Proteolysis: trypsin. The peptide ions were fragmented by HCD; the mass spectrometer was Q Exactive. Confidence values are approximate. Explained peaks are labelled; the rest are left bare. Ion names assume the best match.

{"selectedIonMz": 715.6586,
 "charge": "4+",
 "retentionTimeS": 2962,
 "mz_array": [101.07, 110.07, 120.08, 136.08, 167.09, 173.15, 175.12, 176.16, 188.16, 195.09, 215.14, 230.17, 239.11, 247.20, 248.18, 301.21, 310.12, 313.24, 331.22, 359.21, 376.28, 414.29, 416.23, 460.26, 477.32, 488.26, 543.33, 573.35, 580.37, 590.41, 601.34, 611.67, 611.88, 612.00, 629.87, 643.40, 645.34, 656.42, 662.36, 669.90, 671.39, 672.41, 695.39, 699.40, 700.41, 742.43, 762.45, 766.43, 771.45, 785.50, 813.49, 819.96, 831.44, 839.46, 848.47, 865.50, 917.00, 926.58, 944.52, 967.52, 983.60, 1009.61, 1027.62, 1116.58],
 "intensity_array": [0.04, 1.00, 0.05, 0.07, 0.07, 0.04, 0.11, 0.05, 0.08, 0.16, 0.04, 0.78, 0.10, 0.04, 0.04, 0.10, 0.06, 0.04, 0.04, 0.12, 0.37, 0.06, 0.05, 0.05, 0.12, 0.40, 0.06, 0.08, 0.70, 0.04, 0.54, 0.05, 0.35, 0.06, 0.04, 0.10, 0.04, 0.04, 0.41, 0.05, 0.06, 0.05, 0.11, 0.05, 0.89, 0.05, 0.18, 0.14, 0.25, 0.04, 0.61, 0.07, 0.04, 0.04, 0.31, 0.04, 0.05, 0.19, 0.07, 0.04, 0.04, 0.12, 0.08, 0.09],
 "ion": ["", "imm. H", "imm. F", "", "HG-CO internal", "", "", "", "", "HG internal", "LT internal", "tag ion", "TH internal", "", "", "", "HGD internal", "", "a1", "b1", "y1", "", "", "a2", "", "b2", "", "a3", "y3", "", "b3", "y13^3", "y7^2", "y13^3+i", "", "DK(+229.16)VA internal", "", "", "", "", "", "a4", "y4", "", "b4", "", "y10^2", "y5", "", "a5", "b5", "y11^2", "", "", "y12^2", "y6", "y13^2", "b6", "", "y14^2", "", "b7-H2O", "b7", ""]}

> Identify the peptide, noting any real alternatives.
* (+229.16)-EEIVLLTHGDSVDK(+229.16)VADGFK(+229.16): near certain, 99%

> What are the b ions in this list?
b1, b2, b3, b4, b5, b6 and b7.